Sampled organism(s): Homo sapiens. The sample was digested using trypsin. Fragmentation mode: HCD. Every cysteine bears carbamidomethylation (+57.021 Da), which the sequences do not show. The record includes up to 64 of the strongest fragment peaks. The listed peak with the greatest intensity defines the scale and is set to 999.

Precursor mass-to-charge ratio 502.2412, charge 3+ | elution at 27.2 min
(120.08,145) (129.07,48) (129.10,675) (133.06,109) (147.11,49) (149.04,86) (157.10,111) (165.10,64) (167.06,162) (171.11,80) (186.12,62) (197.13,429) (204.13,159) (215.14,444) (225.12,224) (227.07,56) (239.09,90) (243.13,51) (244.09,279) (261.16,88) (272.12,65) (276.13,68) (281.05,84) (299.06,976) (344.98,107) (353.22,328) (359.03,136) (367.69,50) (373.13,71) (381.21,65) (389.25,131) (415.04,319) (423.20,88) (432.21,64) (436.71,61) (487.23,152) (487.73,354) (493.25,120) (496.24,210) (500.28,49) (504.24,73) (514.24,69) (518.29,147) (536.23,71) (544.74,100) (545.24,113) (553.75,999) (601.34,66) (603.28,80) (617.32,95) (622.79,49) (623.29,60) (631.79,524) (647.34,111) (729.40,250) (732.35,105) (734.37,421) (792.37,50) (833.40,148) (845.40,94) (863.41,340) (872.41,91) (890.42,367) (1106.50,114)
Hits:
#1 ELGVDQESEEGKGK (0.99)
Modifications: none | Elemental formula: C61H101N17O27 | Mass error: -2.3 ppm | Intensity explained: 58% | Cleavages seen: 11 of 13 | Order taken from the database: E1-L2, G11-K12
Fragment matches:
- y1-H2O, 129.10
- y1, 147.11
- internal GV, 157.10
- internal LG, 171.11
- y2-H2O, 186.12
- y2, 204.13
- a2, 215.14
- b2-H2O, 225.12
- b2, 243.13
- internal DQ, 244.09
- internal GVD, 272.12
- y7^2+, 367.69
- internal DQE, 373.13
- b4-H2O, 381.21
- y4, 389.25
- y8-H2O^2+, 423.20
- y8^2+, 432.21
- y9-H2O^2+, 487.23
- y9-NH3^2+, 487.73
- y9^2+, 496.24
- y5-H2O, 500.28
- y5, 518.29
- y10-H2O^2+, 544.74
- y10-NH3^2+, 545.24
- y10^2+, 553.75
- y11^2+, 603.28
- y12-H2O^2+, 622.79
- y12-H2O^2+ isotope, 623.29
- y12^2+, 631.79
- y6, 647.34
- y7, 734.37
- y8-H2O, 845.40
- y8, 863.41
- y10, 1106.50